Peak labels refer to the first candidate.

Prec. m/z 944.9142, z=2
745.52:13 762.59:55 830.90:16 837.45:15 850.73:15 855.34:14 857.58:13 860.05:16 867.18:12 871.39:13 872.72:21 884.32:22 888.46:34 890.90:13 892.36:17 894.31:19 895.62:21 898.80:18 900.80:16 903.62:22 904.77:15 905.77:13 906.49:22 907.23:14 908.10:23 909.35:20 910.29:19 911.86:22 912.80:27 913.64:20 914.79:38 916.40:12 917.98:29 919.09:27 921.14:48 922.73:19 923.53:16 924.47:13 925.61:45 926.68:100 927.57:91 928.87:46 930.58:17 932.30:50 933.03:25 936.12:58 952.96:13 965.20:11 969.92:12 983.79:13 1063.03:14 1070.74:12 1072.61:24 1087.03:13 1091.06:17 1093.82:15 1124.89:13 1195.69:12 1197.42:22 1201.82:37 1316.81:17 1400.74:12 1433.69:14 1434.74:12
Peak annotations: y6-NH3 (745.52), y6 (762.59), y7 (925.61), parent-H2O++ (936.12), y8 (1072.61), y9 (1201.82), y10 (1316.81)
Potential peptides:
1. QTTQNDEFYSEEEIR, probability 0.90
PTMs: none | Theoretical neutral mass: 1887.8123 Da | Precursor error: +0.8 ppm | Bond coverage: 5 of 14 | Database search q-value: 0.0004

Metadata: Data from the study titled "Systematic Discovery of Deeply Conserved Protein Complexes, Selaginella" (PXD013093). The analysed material came from Selaginella moellendorffii. The sample: run type: fraction series; material: green tissue; extract: native protein extract, size exclusion chromatography; fraction: SEC fraction 05. The proteins had been digested by trypsin. The mass spectrometer was Orbitrap Fusion Lumos. Fragment masses are of low resolution, good to about 0.5 m/z.